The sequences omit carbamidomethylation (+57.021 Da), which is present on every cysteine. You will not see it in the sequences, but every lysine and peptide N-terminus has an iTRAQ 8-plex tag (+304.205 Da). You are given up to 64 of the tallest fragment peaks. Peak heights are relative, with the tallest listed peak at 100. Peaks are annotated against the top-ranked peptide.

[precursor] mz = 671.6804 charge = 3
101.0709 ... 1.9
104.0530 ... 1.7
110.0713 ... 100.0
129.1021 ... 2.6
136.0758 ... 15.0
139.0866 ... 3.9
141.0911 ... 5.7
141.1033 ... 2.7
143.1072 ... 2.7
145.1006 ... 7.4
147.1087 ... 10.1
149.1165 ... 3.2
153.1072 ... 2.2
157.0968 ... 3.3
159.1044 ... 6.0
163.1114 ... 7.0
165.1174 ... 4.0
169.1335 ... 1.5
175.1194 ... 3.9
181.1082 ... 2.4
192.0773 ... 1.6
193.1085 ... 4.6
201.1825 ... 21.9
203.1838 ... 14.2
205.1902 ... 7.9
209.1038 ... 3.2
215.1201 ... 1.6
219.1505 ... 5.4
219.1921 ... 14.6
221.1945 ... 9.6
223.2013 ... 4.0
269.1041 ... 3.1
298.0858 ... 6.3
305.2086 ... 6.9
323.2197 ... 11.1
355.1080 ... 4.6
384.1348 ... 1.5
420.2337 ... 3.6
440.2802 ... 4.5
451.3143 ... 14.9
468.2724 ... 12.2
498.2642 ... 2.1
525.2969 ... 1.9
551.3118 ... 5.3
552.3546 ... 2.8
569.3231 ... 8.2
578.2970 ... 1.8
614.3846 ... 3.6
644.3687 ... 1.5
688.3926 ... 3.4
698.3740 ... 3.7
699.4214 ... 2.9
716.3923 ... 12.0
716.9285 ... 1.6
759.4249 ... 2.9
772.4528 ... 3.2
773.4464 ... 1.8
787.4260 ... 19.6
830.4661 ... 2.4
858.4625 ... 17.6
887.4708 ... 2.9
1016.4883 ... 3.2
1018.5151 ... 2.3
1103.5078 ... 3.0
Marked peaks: 104.0530 is immonium M | 110.0713 is immonium H | 136.0758 is immonium Y | 181.1082 is internal AH-CO | 209.1038 is internal AH | 269.1041 is internal HM | 384.1348 is internal HMD | 440.2802 is a1 | 451.3143 is y1 | 468.2724 is b1 | 498.2642 is b6²⁺ | 551.3118 is b2-H2O | 569.3231 is b2 | 578.2970 is y7²⁺ | 614.3846 is y2 | 688.3926 is a3 | 698.3740 is b3-H2O | 716.3923 is b3 | 772.4528 is y4 | 787.4260 is b4 | 830.4661 is a5 | 858.4625 is b5 | 887.4708 is y5 | 1018.5151 is y6
Interpretation: YTFAAHMDGTYK, probability 0.99
PTMs: only the fixed ones
Theoretical neutral mass: 2012.0287 Da
Precursor error: -4.6 ppm
Intensity explained: 54%
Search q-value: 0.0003
Organism: Capra hircus
Measured neutral mass: 2012.019 Da
Order taken from the database: G9-T10

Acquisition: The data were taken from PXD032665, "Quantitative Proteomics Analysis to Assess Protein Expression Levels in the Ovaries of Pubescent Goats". Sample organism: Capra hircus. enzyme=trypsin. For these measurements the instrument was Q Exactive HF.